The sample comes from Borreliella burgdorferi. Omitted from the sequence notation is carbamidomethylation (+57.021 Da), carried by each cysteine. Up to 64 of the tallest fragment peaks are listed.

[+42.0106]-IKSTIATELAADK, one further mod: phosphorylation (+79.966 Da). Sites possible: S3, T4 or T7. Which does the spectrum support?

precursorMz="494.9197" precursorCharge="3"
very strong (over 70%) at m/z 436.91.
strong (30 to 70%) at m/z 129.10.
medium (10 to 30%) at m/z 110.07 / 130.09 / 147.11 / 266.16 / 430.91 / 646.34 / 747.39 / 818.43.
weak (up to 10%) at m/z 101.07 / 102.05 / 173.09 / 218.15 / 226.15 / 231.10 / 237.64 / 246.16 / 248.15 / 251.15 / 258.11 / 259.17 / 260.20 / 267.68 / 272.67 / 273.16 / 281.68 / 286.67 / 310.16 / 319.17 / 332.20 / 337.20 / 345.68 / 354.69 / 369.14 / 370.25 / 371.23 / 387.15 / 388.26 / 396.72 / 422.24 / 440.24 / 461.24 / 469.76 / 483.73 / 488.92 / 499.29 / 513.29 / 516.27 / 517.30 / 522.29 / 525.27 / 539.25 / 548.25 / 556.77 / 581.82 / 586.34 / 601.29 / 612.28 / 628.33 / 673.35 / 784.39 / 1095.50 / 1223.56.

So it is T4: [+42.0106]-IKST[+79.9663]IATELAADK. Modification at T4 explains b3 at 371.23 and y10++ at 556.77; modification at S3 does not. Take y7 at 747.39 and y8 at 818.43: this evidence fits T4 and not T7.

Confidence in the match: 90%
Also possible: [+42.0106]-IKS[+79.9663]TIATELAADK (5%)
Matched peaks (top candidate): E immonium (102.05) | y1-H2O (129.10) | y1-NH3 (130.09) | y1 (147.11) | internal AAD (258.11) | b3 (371.23) | b8++ (483.73) | p-H2O+++ (488.92) | y5-H2O (499.29) | y5 (517.30) | y10-NH3++ (548.25) | y10++ (556.77) | y6-H2O (628.33) | y6 (646.34) | y7 (747.39) | y8 (818.43) | y10-NH3 (1095.50)